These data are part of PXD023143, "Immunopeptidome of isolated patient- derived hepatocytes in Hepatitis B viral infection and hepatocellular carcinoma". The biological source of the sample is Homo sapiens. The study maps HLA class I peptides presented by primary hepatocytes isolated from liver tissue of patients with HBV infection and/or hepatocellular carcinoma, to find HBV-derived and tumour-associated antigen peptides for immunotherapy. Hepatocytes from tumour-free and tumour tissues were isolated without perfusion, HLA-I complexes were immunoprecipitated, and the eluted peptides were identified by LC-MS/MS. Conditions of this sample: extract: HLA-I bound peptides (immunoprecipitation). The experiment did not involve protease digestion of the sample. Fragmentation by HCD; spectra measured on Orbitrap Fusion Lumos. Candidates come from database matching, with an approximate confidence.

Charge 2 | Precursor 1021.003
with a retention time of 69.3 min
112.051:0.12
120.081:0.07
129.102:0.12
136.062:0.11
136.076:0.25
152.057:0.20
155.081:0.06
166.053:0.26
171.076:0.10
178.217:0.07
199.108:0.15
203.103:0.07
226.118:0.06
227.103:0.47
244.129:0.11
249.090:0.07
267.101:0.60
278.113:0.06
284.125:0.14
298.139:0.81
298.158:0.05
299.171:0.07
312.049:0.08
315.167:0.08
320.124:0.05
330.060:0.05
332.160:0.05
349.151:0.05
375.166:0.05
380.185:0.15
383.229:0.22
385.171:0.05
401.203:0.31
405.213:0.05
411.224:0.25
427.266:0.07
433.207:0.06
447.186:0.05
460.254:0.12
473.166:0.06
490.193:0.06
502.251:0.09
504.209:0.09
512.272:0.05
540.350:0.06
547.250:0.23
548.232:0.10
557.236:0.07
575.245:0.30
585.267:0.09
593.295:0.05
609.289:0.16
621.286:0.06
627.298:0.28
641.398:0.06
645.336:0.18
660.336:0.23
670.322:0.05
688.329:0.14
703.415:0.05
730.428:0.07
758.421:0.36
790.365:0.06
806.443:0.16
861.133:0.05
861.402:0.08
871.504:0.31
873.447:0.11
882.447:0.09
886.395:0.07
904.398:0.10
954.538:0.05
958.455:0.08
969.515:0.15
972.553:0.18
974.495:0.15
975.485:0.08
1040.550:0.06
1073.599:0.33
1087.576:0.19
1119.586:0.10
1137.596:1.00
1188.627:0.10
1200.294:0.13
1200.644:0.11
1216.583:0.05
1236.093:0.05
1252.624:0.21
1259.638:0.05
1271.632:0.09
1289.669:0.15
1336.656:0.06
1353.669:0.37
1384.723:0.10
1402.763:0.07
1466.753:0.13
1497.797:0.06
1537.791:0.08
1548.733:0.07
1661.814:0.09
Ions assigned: 166.053: y1, 267.101: y2, 380.185: y3, 806.443: y7, 969.515: y8, 1040.550: y9, 1137.596: y10, 1252.624: y11, 1353.669: y12, 1466.753: y13, 1537.791: y14, 882.447: y16²⁺, 278.113: b3, 375.166: b4, 504.209: b5, 575.245: b6, 688.329: b7, 904.398: b9, 1548.733: b15, 1661.814: b16, 203.103: y2-CH4SO, 249.090: y2-H2O, 660.336: y6-H2O, 1073.599: y10-CH4SO, 1119.586: y10-H2O, 1188.627: y11-CH4SO, 1289.669: y12-CH4SO, 1336.656: y12-NH3, 1402.763: y13-CH4SO, 873.447: y16-H2O²⁺, 557.236: b6-H2O, 670.322: b7-H2O, 886.395: b9-H2O, 547.250: a6, 284.125: internal DPA, 298.139: internal PEA, 299.171: internal GQI, 332.160: internal PAY, 385.171: internal TDPA, 401.203: internal AITD, 411.224: internal PEAI, 427.266: internal KGQI, 447.186: internal GYPE, 460.254: internal PAYK, 512.272: internal PEAIT, 627.298: internal PEAITD, 645.336: internal PAYKGQ, 136.076: imm Y
Top hit: GGYPEAITDPAYKGQILTM[+15.9949] (prob. 0.99)
Modifications: oxidation on M19
Formula: C91H141N21O30S
Calculated mass: 2039.9874 Da
Explained intensity: 61%
Bond coverage: 14 of 18
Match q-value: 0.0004
Species: Homo sapiens
Precursor neutral mass: 2039.991 Da
Order not fixed by the main ion series: G1-Y3, K13-Q15